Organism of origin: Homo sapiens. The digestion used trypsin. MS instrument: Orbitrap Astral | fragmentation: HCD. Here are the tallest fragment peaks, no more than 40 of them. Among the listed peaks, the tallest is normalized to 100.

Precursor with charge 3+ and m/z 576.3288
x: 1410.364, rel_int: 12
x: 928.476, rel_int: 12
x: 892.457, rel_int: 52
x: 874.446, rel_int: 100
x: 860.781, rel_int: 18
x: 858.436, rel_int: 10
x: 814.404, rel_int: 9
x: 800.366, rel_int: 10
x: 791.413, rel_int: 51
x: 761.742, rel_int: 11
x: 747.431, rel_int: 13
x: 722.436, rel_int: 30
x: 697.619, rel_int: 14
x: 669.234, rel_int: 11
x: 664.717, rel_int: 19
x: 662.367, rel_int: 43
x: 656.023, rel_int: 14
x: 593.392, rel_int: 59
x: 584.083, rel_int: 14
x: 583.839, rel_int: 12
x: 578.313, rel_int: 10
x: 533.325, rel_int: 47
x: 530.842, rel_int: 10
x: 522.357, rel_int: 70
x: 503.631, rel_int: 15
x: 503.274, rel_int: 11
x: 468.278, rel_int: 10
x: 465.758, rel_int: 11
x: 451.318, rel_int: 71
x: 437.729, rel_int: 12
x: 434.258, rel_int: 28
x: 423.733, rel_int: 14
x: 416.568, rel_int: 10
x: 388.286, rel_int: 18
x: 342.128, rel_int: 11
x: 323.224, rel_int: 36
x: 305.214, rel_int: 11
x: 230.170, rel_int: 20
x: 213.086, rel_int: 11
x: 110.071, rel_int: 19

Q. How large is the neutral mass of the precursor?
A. Computed: 1725.965 Da. Method: (m/z − 1.00728) × 3.

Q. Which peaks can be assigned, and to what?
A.
ion	m/z
tag ion	305.214
b1	434.258
y1	451.318
y2	522.357
b2	533.325
y3	593.392
b3	662.367
y4	722.436
b4	791.413
b5-18	874.446
b5	892.457

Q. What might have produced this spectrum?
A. (+304.21)-EVEETIEAAK(+304.21) (99%)